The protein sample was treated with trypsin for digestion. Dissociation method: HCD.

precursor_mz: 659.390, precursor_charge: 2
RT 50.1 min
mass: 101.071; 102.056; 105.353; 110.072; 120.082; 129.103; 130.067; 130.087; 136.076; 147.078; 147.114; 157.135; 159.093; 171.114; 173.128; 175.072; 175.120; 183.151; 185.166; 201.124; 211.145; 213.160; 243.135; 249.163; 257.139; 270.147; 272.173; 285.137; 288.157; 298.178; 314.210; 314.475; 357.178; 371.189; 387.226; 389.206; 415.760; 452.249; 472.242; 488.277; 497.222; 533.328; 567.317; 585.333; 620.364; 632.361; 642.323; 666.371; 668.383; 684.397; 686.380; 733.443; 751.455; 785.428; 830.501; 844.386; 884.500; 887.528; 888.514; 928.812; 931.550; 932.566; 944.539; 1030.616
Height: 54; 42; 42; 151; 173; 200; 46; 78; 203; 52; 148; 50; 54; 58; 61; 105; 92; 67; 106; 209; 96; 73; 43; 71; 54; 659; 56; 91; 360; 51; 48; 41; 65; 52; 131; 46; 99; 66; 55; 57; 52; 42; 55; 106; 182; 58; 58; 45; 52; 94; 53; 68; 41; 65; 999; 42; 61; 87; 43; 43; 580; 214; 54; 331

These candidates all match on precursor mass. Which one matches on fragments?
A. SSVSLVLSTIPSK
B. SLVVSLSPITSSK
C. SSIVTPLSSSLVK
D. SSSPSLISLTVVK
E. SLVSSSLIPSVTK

C. Matching b and y ions: 3 for A, 3 for B, 14 for C, 2 for D and 5 for E.

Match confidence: 0.99
Explained peaks:
y8+ 830.501
b3-H2O+ 270.147
y9+ 931.550
b3+ 288.157
y10+ 1030.616
internal SI 201.124
y1-H2O+ 129.103
y6+ 620.364
y1+ 147.114
b4+ 387.226
b6+ 585.333
internal IV-CO 185.166
b2+ 175.072
y8++ 415.760
internal PL 211.145
y1-NH3+ 130.087
internal IV 213.160
y7+ 733.443
internal PL-CO 183.151
b8+ 785.428
internal SI-CO 173.128
b5+ 488.277
internal PLSSS 472.242
b6-H2O+ 567.317
a2+ 147.078
internal VTP 298.178
internal IVT 314.210
y5+ 533.328